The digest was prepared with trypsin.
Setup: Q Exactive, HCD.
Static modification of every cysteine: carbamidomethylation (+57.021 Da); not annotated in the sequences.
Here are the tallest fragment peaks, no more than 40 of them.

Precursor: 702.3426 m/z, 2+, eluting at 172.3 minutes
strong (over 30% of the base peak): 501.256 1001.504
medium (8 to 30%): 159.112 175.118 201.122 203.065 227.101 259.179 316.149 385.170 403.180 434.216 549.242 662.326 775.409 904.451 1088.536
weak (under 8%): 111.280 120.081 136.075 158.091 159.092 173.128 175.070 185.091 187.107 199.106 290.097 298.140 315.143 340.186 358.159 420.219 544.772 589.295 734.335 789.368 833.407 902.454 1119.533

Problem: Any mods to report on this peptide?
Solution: No, nothing to report.

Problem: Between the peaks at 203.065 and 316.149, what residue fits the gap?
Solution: The peaks are 113.084 apart, matching leucine or isoleucine (L/I) with residue mass 113.084.

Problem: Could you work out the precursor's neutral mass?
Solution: A neutral mass of 1402.671 Da follows from (m/z − 1.00728) × 2.

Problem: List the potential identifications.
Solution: {"SDLSPELLDQMR": "99%"}

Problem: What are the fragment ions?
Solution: 158.091 y1-NH3 | 173.128 internal-LS-CO | 175.070 a2 | 175.118 y1 | 185.091 internal-SP | 199.106 internal-PE-CO | 201.122 internal-LS | 203.065 b2 | 227.101 internal-PE | 298.140 b3-H2O | 316.149 b3 | 340.186 internal-PEL | 385.170 b4-H2O | 403.180 b4 | 434.216 y3 | 501.256 y8(2+) | 544.772 y9(2+) | 549.242 y4 | 662.326 y5 | 775.409 y6 | 904.451 y7 | 1001.504 y8 | 1088.536 y9